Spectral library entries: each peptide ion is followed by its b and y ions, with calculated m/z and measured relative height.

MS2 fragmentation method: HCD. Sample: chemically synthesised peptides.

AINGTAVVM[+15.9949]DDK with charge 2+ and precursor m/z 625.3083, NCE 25
147.113 -- 3 y1
185.128 -- 54 b2
262.140 -- 9 y2
299.171 -- 22 b3
356.193 -- 8 b4
377.167 -- 7 y3
397.192 -- 2 y7++
447.715 -- 2 y8++
457.241 -- 8 b5
476.226 -- 1 y9++
524.202 -- 21 y4
528.278 -- 6 b6
533.248 -- 27 y10++
589.790 -- 4 y11++
623.271 -- 45 y5
627.346 -- 4 b7
722.339 -- 44 y6
726.414 -- 2 b8
793.376 -- 66 y7
894.424 -- 26 y8
951.445 -- 51 y9
988.477 -- 3 b10
1065.488 -- 100 y10

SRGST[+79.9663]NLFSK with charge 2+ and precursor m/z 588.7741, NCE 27
147.113 -- 64 y1
234.145 -- 100 y2
244.140 -- 13 b2
381.213 -- 48 y3
494.297 -- 8 y4
569.208 -- 8 b5
608.340 -- 37 y5
683.251 -- 11 b6
796.335 -- 59 b7
943.403 -- 66 b8
1030.435 -- 18 b9

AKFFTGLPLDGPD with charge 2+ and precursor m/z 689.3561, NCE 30
134.045 -- 4 y1
200.139 -- 8 b2
231.098 -- 90 y2
288.119 -- 40 y3
347.208 -- 7 b3
403.146 -- 18 y4
494.276 -- 6 b4
516.230 -- 4 y5
613.283 -- 100 y6
652.345 -- 5 b6
726.367 -- 5 y7
765.429 -- 47 b7
862.482 -- 3 b8
884.436 -- 2 y9
975.566 -- 9 b9
1090.593 -- 11 b10
1147.615 -- 16 b11

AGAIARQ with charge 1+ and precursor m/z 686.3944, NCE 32
147.076 -- 12 y1
200.103 -- 13 b3
303.178 -- 5 y2
313.187 -- 21 b4
374.215 -- 5 y3
384.224 -- 9 b5
540.325 -- 34 b6
558.336 -- 100 y5

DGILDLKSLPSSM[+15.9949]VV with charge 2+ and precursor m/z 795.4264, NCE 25
173.056 -- 1 b2
217.155 -- 22 y2
286.140 -- 44 b3
364.190 -- 8 y3
399.224 -- 13 b4
451.222 -- 5 y4
514.251 -- 14 b5
526.803 -- 2 b10++
538.254 -- 2 y5
570.319 -- 3 b11++
596.318 -- 5 y11++
613.835 -- 8 b12++
627.335 -- 19 b6
635.307 -- 100 y6
652.860 -- 3 y12++
687.353 -- 25 b13++
736.887 -- 15 b14++
748.391 -- 6 y7
755.430 -- 5 b7
835.423 -- 3 y8
842.462 -- 11 b8
955.546 -- 67 b9
963.518 -- 10 y9
1052.599 -- 4 b10
1076.602 -- 8 y10
1139.631 -- 10 b11
1191.629 -- 14 y11
1226.663 -- 7 b12
1304.713 -- 10 y12
1373.698 -- 12 b13